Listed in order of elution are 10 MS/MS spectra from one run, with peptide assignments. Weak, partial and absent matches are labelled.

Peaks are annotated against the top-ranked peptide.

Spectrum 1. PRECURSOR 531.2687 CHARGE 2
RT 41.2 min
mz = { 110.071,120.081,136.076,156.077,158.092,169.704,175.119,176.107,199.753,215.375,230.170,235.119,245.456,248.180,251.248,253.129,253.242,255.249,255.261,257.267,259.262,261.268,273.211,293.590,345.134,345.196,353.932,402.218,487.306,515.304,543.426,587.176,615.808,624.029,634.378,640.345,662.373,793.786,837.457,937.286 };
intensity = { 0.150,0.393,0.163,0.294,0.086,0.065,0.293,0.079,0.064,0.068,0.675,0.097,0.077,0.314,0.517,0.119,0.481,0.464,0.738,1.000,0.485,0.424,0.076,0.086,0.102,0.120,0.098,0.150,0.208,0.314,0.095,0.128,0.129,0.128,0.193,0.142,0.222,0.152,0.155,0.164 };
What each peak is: 156.08: y_1 +H, 253.13: y_2 +P, 345.20: b_1 +(+229.16)-D, 402.22: b_2 +G, 515.30: b_3 +I, 662.37: b_4 +F, 235.12: y_2-18, 487.31: a_3, 634.38: a_4, 110.07: imm H, 120.08: imm F, 230.17: tag ion
Leading candidate: (+229.16)-DGIFM(+15.99)PH
Estimated confidence: 0.99
Peptide ends: one end was not made by the enzyme

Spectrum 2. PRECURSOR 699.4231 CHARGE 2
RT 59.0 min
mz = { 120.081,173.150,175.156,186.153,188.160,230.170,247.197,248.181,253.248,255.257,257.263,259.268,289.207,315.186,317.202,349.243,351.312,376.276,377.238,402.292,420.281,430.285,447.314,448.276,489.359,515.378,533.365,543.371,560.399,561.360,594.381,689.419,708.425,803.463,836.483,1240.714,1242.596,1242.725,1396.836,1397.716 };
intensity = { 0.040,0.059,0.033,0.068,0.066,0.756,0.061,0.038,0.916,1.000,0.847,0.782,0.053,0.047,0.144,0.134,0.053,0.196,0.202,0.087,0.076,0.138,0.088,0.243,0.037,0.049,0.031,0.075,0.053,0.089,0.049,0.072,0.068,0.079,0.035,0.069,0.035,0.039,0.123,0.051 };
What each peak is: 376.28: y_1 +K(+229.16), 447.31: y_2 +A, 594.38: y_3 +F, 708.43: y_4 +N, 836.48: y_5 +Q, 377.24: b_1 +(+229.16)-F, 448.28: b_2 +A, 561.36: b_3 +I, 689.42: b_4 +Q, 803.46: b_5 +N, 430.29: y_2-17, 349.24: a_1, 420.28: a_2, 533.37: a_3, 1396.84: prec, 120.08: imm F, 230.17: tag ion
Leading candidate: (+229.16)-FAIQNFAK(+229.16) isolated at M+1
Estimated confidence: 0.99

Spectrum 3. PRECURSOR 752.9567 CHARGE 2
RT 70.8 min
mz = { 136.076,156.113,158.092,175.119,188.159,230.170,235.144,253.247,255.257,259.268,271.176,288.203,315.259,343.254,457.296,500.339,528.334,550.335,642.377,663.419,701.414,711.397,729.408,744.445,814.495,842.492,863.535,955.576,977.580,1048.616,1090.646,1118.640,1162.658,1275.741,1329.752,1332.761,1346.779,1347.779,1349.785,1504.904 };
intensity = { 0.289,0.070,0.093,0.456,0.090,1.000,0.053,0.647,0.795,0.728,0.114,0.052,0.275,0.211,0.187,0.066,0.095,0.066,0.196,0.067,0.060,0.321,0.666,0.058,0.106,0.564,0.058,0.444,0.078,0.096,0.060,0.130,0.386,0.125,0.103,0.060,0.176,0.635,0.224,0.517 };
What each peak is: 175.12: y_1 +R, 288.20: y_2 +I, 550.34: y_4 +YV, 663.42: y_5 +L, 863.54: y_7 +SL, 977.58: y_8 +N, 1048.62: y_9 +A, 1162.66: y_10 +N, 343.25: b_1 +(+229.16)-I, 457.30: b_2 +N, 528.33: b_3 +A, 642.38: b_4 +N, 729.41: b_5 +S, 842.49: b_6 +L, 955.58: b_7 +L, 1118.64: b_8 +Y, 158.09: y_1-17, 271.18: y_2-17, 711.40: b_5-18, 315.26: a_1, 500.34: a_3, 701.41: a_5, 814.50: a_6, 1090.65: a_8, 744.45: prec-17(2+), 1504.90: prec, 136.08: imm Y, 230.17: tag ion
Leading candidate: (+229.16)-INANSLLYVIR
Estimated confidence: 0.99
Peptide ends: one end was not made by the enzyme

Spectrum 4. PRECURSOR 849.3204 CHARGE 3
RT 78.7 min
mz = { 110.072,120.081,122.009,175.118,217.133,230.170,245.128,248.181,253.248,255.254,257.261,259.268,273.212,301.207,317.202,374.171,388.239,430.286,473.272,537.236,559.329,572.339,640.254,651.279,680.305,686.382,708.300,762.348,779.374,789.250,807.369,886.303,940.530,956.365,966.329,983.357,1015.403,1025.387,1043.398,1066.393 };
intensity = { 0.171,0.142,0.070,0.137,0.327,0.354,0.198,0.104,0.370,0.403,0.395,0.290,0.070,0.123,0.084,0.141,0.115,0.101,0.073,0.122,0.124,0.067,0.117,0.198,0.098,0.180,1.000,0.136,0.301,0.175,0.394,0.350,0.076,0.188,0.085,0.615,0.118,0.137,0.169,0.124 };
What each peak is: 175.12: y_1 +R, 640.25: y_6, 789.25: y_7 +C[+45.9877], 886.30: y_8 +P, 983.36: y_9 +P, 301.21: b_1 +[+229.1629]-A, 388.24: b_2 +S, 537.24: b_3 +C[+45.9877], 651.28: b_4 +N, 708.30: b_5 +G, 807.37: b_6 +V, 956.37: b_7 +C[+45.9877], 1043.40: b_8 +S, 966.33: y_9-17, 1066.39: y_10-64, 1025.39: b_8-18, 273.21: a_1, 680.31: a_5, 779.37: a_6, 1015.40: a_8, 217.13: PF-28 internal, 245.13: PF internal, 374.17: PFE internal, 120.08: imm F, 230.17: tag ion
Leading candidate: [+229.1629]-ASC[+45.9877]NGVC[+45.9877]SPFEM[+15.9949]PPC[+45.9877]GTSAC[+45.9877]R
Estimated confidence: 0.80
Other contenders: [+229.1629]-ASC[+45.9877]NGVC[+45.9877]SP[+15.9949]FEMPPC[+45.9877]GTSAC[+45.9877]R (confidence 0.10)

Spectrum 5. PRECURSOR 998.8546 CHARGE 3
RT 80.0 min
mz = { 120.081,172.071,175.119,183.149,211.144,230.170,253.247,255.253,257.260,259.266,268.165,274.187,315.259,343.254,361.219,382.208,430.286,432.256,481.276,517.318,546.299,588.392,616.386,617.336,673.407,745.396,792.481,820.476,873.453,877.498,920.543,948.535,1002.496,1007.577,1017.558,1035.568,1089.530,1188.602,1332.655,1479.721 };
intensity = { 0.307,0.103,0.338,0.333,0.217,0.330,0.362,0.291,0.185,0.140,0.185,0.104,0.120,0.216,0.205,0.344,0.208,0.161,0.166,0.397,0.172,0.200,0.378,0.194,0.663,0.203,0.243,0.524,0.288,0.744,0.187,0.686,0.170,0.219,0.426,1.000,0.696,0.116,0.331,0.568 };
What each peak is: 175.12: y_1 +R, 274.19: y_2 +V, 361.22: y_3 +S, 432.26: y_4 +A, 546.30: y_5 +N, 617.34: y_6 +A, 745.40: y_7 +Q, 873.45: y_8 +Q, 1002.50: y_9 +E, 1089.53: y_10 +S, 1188.60: y_11 +V, 1332.66: y_13 +GS, 1479.72: y_14 +F, 343.25: b_1 +(+229.16)-L, 430.29: b_2 +S, 517.32: b_3 +S, 616.39: b_4 +V, 673.41: b_5 +G, 820.48: b_6 +F, 877.50: b_7 +G, 948.54: b_8 +A, 1035.57: b_9 +S, 1017.56: b_9-18, 315.26: a_1, 588.39: a_4, 792.48: a_6, 920.54: a_8, 1007.58: a_9, 172.07: GN internal, 183.15: PL-28 internal, 211.14: PL internal, 268.17: PLG internal, 382.21: PLGN internal, 481.28: PLGNV internal, 120.08: imm F, 230.17: tag ion
Leading candidate: (+229.16)-LSSVGFGASPLGNVFGSVSEQQANASVR
Estimated confidence: 0.75

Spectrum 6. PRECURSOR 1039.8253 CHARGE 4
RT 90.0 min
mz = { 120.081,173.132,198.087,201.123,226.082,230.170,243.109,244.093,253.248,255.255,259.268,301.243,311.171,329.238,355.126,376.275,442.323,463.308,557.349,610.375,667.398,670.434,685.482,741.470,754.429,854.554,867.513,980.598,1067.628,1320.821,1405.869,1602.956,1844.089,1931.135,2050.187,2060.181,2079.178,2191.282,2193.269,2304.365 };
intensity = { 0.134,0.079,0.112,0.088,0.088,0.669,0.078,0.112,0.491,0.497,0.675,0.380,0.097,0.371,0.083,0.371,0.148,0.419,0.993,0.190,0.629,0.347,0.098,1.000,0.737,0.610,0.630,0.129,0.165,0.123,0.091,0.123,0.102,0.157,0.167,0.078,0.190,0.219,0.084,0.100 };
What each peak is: 376.28: y_1 +K(+229.16), 463.31: y_2 +S, 610.38: y_3 +F, 667.40: y_4 +G, 754.43: y_5 +S, 867.51: y_6 +L, 980.60: y_7 +I, 1067.63: y_8 +S, 311.17: PVN internal, 120.08: imm F, 230.17: tag ion
Leading candidate: (+229.16)-DDEDELRVLDLAIPVNRPGQIQNQQSILSGFSK(+229.16) isolated at M+3
Estimated confidence: 0.70
Other contenders: (+229.16)-DDEDELRVLDLAIPVNRPGQIQN(+0.98)QQSILSGFSK(+229.16) isolated at M+2 (confidence 0.05); (+229.16)-DDEDELRVLDLAIPVN(+0.98)RPGQIQNQQSILSGFSK(+229.16) isolated at M+2 (confidence 0.05)

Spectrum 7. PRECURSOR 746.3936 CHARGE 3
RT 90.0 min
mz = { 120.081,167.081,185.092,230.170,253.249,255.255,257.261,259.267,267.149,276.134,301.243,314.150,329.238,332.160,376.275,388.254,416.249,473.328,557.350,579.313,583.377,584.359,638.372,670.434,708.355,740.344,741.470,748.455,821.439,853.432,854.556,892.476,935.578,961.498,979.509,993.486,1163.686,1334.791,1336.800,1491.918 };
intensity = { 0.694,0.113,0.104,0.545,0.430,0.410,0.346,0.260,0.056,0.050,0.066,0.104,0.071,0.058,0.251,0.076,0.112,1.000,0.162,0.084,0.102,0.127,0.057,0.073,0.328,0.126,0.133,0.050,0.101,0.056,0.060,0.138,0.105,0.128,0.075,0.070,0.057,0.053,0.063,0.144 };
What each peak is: none made
Leading candidate: unidentified

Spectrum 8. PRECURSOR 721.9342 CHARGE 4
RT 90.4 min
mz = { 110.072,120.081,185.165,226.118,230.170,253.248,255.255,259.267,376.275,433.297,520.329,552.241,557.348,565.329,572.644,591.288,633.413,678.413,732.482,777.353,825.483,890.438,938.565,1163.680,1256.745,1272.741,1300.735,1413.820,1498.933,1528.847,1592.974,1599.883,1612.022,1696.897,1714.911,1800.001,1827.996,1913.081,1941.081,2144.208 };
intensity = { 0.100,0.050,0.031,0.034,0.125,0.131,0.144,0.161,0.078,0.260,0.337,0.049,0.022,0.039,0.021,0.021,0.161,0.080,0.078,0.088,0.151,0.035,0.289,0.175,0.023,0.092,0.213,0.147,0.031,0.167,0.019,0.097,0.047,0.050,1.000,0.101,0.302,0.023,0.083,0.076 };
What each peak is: 376.28: y_1 +K(+229.16), 433.30: y_2 +G, 520.33: y_3 +S, 633.41: y_4 +L, 732.48: y_5 +V, 565.33: b_3 +(+229.16)-PHT, 678.41: b_4 +I, 825.48: b_5 +F, 938.57: b_6 +L, 1163.68: b_8 +PQ, 1300.74: b_9 +H, 1413.82: b_10 +I, 1528.85: b_11 +D, 1599.88: b_12 +A, 1714.91: b_13 +D, 1828.00: b_14 +L, 1941.08: b_15 +I, 1696.90: b_13-18, 1272.74: a_9, 1800.00: a_14, 1913.08: a_15, 226.12: PQ internal, 591.29: PQHID internal, 110.07: imm H, 120.08: imm F, 230.17: tag ion
Leading candidate: (+229.16)-PHTIFLPQHIDADLILVVLSGK(+229.16)
Estimated confidence: 0.99

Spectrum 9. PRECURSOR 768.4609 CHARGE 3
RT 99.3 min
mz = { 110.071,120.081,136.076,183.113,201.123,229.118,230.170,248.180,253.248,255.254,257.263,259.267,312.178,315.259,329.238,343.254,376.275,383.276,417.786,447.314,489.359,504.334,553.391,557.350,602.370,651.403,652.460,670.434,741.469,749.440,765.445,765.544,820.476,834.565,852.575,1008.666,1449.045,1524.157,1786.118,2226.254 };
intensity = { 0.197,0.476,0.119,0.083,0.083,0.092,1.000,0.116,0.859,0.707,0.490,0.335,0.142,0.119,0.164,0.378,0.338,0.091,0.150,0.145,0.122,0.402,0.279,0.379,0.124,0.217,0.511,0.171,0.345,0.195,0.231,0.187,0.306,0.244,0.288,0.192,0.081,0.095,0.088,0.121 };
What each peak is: 376.28: y_1 +K(+229.16), 447.31: y_2 +A, 504.33: y_3 +G, 651.40: y_4 +F, 765.45: y_5 +N, 343.25: b_1 +(+229.16)-I, 553.39: b_3 +PL, 652.46: b_4 +V, 765.54: b_5 +L, 852.58: b_6 +S, 1008.67: b_8 +VG, 834.57: b_6-18, 315.26: a_1, 120.08: imm F, 230.17: tag ion
Leading candidate: (+229.16)-IPLVLSVGALDMVNFGAK(+229.16) isolated at M+1
Estimated confidence: 0.99

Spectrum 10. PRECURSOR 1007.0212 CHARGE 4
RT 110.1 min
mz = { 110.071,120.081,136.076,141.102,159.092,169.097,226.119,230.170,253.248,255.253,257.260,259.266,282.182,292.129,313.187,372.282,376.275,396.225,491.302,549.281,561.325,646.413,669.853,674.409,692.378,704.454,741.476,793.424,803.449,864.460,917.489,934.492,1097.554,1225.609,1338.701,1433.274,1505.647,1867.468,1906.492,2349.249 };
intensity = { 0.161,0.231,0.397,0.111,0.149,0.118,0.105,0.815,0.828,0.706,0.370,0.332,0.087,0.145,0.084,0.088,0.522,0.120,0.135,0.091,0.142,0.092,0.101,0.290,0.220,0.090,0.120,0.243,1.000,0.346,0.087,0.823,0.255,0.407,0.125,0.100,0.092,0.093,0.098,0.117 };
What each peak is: 376.28: y_1 +K(+229.16), 491.30: y_2 +D, 692.38: y_4 +NS, 793.42: y_5 +T, 864.46: y_6 +A, 561.33: b_3 +(+229.16)-SPF, 674.41: b_4 +L, 803.45: b_5 +E, 934.49: b_6 +M, 1097.55: b_7 +Y, 1225.61: b_8 +Q, 1338.70: b_9 +I, 917.49: y_7-18, 646.41: a_4, 141.10: PA-28 internal, 169.10: PA internal, 282.18: PAL internal, 292.13: YQ internal, 313.19: LQA internal, 396.23: PALN internal, 120.08: imm F, 136.08: imm Y, 159.09: imm W, 230.17: tag ion
Leading candidate: (+229.16)-SPFLEMYQILQAMQNQNLEPALNWAATNSDK(+229.16) isolated at M+1
Estimated confidence: 0.75

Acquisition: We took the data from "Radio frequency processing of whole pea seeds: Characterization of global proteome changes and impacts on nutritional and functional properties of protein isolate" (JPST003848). Derived from Lathyrus oleraceus subsp. oleraceus. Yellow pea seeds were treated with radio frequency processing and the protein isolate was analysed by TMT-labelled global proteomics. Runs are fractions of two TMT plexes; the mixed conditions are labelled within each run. Proteolysis: trypsin. Data acquired on Q Exactive.